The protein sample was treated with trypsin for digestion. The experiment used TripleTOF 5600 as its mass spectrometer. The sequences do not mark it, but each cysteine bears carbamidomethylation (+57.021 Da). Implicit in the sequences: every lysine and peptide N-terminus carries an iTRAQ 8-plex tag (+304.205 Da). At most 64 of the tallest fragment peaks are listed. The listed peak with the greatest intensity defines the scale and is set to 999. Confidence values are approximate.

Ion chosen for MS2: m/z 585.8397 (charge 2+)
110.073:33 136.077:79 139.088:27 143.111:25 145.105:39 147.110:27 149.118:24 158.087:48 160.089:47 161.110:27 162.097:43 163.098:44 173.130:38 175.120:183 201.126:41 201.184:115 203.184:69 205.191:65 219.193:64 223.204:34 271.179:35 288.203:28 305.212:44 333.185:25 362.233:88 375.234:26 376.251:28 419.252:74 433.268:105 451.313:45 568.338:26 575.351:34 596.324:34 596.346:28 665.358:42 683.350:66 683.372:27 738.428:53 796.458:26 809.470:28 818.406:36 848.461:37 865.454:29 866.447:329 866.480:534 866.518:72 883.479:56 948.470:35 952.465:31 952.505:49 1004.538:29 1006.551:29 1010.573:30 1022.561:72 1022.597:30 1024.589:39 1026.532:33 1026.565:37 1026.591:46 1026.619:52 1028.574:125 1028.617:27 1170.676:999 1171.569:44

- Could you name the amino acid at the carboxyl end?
  Arginine, i.e. R.

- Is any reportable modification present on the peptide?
  Nope.

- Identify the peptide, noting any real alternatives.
  #1 GAYSLSIR 99%

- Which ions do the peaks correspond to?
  [(175.120, "y1"), (288.203, "y2"), (375.234, "y3"), (575.351, "y5"), (738.428, "y6"), (362.233, "b1"), (433.268, "b2"), (596.324, "b3"), (683.372, "b4"), (796.458, "b5"), (883.479, "b6"), (271.179, "y2-NH3"), (665.358, "b4-H2O"), (568.338, "a3"), (1170.676, "p"), (136.077, "Imm-Y"), (305.212, "cleaved tag")]

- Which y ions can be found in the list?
  y1, y2, y3, y5 and y6.

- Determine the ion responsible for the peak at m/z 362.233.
  Assignment for m/z 362.233: b1, i.e. the first residue (G), charge 1+.

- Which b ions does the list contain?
  b1, b2, b3, b4, b5 and b6.